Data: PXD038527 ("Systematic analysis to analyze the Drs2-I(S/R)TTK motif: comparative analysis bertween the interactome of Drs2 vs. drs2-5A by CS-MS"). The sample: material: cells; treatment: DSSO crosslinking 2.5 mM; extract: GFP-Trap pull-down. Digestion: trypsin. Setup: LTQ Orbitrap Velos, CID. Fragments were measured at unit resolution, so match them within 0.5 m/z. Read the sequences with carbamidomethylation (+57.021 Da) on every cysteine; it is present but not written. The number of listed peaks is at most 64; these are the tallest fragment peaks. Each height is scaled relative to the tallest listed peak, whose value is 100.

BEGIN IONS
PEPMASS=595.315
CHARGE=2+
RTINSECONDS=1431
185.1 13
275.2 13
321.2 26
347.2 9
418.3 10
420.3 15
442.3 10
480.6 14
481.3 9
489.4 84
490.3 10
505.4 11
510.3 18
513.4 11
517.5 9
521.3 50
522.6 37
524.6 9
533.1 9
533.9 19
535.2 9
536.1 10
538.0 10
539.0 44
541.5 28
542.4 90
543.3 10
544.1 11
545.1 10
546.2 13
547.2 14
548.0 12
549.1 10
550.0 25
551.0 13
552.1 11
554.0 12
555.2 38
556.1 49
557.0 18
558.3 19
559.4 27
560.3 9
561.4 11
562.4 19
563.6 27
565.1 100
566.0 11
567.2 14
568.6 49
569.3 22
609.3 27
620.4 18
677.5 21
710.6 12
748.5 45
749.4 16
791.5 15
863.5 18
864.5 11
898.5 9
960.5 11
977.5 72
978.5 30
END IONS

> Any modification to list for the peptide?
Modifications to report: none.

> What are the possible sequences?
- LVNDACIEKK, probability 99%

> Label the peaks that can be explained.
185.1 is a2, 275.2 is y2, 442.3 is b4, 489.4 is y8^2, 513.4 is b5, 517.5 is y4, 522.6 is b9^2, 539.0 is y9^2, 677.5 is y5, 748.5 is y6, 749.4 is y6 M+1, 863.5 is y7, 864.5 is y7 M+1, 898.5 is b8-NH3, 977.5 is y8, 978.5 is y8 M+1

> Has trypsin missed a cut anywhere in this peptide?
Uncut after K9; total 1.

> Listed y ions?
y2, y4, y5, y6, y7, y8 and y9.

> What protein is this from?
Clathrin heavy chain (CHC1, P22137), residues 1261 to 1270.

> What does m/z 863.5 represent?
At m/z 863.5: y7, corresponding to the last 7 residues (DACIEKK), charge 1+.